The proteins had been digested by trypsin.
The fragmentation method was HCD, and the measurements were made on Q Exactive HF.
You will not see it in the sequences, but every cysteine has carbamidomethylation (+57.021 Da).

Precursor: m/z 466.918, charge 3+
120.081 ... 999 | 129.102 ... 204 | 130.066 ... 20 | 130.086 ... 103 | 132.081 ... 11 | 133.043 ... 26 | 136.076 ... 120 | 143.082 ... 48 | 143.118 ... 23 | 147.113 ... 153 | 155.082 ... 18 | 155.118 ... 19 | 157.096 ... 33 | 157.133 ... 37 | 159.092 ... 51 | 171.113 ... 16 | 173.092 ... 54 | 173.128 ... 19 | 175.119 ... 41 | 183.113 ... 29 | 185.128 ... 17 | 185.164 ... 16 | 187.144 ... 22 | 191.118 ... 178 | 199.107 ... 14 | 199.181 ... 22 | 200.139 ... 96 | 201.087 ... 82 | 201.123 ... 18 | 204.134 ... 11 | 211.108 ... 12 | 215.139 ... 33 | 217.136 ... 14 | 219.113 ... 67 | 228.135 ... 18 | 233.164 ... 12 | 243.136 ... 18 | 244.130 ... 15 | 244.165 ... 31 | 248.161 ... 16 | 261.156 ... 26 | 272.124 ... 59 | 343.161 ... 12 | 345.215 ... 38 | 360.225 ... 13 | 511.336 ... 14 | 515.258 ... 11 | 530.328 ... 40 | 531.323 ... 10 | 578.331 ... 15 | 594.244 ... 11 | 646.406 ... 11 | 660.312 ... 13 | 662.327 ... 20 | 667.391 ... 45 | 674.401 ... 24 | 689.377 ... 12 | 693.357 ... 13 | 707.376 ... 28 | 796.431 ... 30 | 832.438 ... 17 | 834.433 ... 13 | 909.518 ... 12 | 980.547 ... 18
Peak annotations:
F immonium: 120.081
y1-H2O: 129.102
y1-NH3: 130.086
int. AA: 143.082
int. GL-CO: 143.118
y1: 147.113
int. GV: 157.096
int. AL-CO: 157.133
int. GL: 171.113
int. AE-CO: 173.092
int. AL: 185.128
a2: 191.118
int. AE: 201.087
int. LE-CO: 215.139
b2: 219.113
int. GLG: 228.135
int. LE: 243.136
int. AAE: 272.124
int. AAEA: 343.161
y4: 360.225
y6: 530.328
y7: 667.391
y8: 796.431
y9: 909.518
y10: 980.547
ID: FAAEALEHGLGGVK
Chance of being right: 99%
Modified residues: none | Formula: C63H99N17O19 | Matched intensity: 71% | Bonds covered: 8 of 13 | Precursor neutral mass: 1397.732 Da | Order not shown by the fragments: F1-A2, A3-E4, G9-L10, G11-V13